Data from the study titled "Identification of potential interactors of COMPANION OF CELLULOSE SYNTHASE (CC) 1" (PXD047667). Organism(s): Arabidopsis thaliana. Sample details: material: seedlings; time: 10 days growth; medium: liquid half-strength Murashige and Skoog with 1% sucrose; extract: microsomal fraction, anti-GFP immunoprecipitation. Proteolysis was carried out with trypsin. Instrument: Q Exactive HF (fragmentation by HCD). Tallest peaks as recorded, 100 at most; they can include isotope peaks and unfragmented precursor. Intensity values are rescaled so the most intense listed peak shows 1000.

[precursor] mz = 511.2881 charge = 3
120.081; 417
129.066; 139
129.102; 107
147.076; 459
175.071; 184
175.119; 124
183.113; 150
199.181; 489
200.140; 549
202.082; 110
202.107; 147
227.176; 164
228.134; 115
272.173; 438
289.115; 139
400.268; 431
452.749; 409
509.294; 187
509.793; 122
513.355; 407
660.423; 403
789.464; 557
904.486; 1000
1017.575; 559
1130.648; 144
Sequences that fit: {"SSNILLDEFLKPR": 0.99}
Modifications: none
Monoisotopic mass: 1530.8406 Da
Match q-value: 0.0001
Order not fixed by the main ion series: none
Annotated peaks:
  904.486 y(7)
  1017.575 y(8)
  789.464 y(6)
  200.140 int(NI-CO)
  199.181 int(IL-CO)
  147.076 a(2)
  272.173 y(2)
  400.268 y(3)
  120.081 imm(F)
  452.749 y(7) 2+
  513.355 y(4)
  660.423 y(5)
  509.294 y(8) 2+
  175.071 b(2)
  227.176 int(IL)
  289.115 b(3)
  175.119 y(1)
  509.793 y(8) 2+ iso1
  228.134 int(NI)
  202.082 int(SN)